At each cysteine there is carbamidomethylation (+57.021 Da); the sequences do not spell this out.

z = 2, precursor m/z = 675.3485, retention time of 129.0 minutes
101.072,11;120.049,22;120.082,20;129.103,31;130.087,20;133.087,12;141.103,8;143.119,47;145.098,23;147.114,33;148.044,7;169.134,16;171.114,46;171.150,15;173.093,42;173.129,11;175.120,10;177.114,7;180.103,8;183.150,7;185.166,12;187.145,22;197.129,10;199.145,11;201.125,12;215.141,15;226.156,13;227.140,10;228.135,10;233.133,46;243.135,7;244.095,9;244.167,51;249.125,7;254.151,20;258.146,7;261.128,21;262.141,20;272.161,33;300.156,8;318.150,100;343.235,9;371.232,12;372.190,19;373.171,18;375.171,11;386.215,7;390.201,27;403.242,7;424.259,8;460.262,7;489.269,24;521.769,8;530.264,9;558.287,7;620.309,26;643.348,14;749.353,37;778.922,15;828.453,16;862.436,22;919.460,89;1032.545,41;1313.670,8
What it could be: {"GLM[Oxidation]IGIEMVQDK": 0.99}
Precursor mass error: +7.0 ppm
Matched intensity: 60%
Cleavages seen: 10 of 11
Neutral mass: 1348.682 Da
Order not fixed by the main ion series: G1-L2
Peak labels:
318.15 → b3
919.46 → y8
143.12 → a2
233.13 → int. LM[Oxidation]-CO
171.11 → b2
1032.55 → y9
749.35 → y6
147.11 → y1
129.10 → y1-H2O
390.20 → y3
620.31 → y5
489.27 → y4
862.44 → y7
261.13 → int. LM[Oxidation]
130.09 → y1-NH3
262.14 → y2
254.15 → b3-CH4SO
372.19 → y3-H2O
373.17 → y3-NH3
215.14 → int. IE-CO
643.35 → prec-CH4SO^2
101.07 → imm Q
228.14 → int. VQ
244.10 → int. QD
300.16 → int. GIE
424.26 → b5-CH4SO
243.14 → int. IE

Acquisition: Organism of origin: Homo sapiens. Conditions of this sample: method: Q Exactive, LC-MS/MS. Protease used: trypsin. Fragmented by HCD.